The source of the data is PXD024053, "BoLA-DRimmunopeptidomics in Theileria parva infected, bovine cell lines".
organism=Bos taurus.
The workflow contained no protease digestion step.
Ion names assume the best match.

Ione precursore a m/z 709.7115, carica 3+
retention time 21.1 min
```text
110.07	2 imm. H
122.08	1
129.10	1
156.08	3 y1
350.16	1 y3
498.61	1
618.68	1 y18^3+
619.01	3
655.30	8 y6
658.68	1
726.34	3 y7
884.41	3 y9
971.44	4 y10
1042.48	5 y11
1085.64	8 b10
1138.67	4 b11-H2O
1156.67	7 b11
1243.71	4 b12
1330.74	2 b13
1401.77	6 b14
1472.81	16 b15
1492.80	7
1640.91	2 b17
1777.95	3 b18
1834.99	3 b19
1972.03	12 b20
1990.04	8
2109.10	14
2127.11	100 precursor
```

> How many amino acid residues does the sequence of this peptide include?
Residues: 21.

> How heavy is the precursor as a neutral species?
Computed: 2126.113 Da. Method: (m/z − 1.00728) × 3.

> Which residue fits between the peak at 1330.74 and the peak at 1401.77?
A difference of 71.03 is observed; it matches alanine (A), residue mass 71.04.

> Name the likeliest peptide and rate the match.
SADKRSKALKASSAAPAHGHH
Certainty: secure, 99%
Not ruled out: n/a